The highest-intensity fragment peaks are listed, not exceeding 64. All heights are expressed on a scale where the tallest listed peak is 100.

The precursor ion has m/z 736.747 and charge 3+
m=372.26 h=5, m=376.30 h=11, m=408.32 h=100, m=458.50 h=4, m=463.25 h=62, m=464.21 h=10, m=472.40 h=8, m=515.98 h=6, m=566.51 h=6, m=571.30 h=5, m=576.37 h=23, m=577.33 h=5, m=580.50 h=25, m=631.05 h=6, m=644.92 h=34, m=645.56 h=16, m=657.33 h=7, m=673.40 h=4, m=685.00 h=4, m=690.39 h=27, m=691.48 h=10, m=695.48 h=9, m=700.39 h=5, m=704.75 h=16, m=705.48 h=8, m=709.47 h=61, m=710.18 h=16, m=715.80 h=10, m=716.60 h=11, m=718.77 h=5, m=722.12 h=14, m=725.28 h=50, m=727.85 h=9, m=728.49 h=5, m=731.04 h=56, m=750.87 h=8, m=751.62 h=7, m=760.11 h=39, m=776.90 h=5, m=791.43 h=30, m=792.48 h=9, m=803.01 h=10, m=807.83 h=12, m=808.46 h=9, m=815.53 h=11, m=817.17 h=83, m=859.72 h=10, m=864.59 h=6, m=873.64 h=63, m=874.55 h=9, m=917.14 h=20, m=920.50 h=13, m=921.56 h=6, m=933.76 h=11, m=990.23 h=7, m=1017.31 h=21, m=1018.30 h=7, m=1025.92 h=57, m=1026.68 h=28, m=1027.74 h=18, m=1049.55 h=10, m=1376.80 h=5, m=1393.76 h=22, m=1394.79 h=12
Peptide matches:
1. [+229.1629]-LK[+229.1629]DGASEEETNLSK[+229.1629] (confidence 0.99)
Formula: C86[13C]12H165N20[15N]3O33 | Intensity explained: 67% | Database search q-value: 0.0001 | Neutral mass: 2207.219 Da | Termini: one end was not made by the enzyme
Marked peaks:
376.30  y1
408.32  b3 2+
463.25  y2
464.21  y2 isotope
472.40  b5 2+
515.98  b6 2+
571.30  b7-H2O 2+
576.37  y3
577.33  y3 isotope
580.50  b7 2+
644.92  b8 2+
673.40  y4-NH3
690.39  y4
691.48  y4 isotope
709.47  b9 2+
731.04  prec-H2O 3+
750.87  b10-H2O 2+
760.11  b10 2+
791.43  y5
792.48  y5 isotope
807.83  b11-H2O 2+
815.53  b3
817.17  b11 2+
864.59  b12-H2O 2+
873.64  b12 2+
917.14  b13 2+
920.50  y6
921.56  y6 isotope
933.76  y13 2+
1049.55  y7
1393.76  y11
1394.79  y11 isotope

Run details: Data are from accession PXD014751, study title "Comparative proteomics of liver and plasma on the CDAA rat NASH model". The sample was taken from Rattus norvegicus. Sample details: strain: Han Wistar (RjHan:WI); time: 12 weeks on diet; diet: CDAA and CSAA animals mixed in one TMT plex. Enzyme used for proteolysis: trypsin. Instrument and fragmentation method: Orbitrap Fusion Lumos, CID. Fragment tolerance: 0.5 m/z.